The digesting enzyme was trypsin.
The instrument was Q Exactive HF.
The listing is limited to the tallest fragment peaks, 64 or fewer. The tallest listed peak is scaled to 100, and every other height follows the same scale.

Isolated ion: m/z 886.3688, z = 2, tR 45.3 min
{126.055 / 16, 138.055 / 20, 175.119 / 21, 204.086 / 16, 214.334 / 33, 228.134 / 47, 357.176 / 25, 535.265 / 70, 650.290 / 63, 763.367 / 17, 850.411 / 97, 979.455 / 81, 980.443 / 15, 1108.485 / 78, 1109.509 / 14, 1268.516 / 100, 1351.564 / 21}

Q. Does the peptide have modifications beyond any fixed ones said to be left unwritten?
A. Yes. Reportable: oxidation on M4, carbamidomethylation on C5 and carbamidomethylation on C11.

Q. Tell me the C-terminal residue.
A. Arginine, symbol R.

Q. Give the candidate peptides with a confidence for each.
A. INEM[Oxidation]C[Carbamidomethyl]EESLDC[Carbamidomethyl]SIR
Match confidence: 0.99

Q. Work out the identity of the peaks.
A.
- y1, 175.119
- y4, 535.265
- y5, 650.290
- y6, 763.367
- y7, 850.411
- y8, 979.455
- y9, 1108.485
- y10, 1268.516
- b2, 228.134
- b3, 357.176
- y11-CH4SO, 1351.564

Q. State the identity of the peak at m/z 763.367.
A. The peak at m/z 763.367 is y6: the last 6 residues (LDCSIR), charge 1+.

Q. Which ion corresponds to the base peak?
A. The m/z 1268.516 peak is y10, meaning the last 10 residues (CEESLDCSIR), charge 1+.

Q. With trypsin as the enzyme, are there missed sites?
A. No.

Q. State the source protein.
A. Sushi, von Willebrand factor type A, EGF and pentraxin domain-containing protein 1 (DPMN_082572, A0A9D3Y9H7), residues 393 to 406.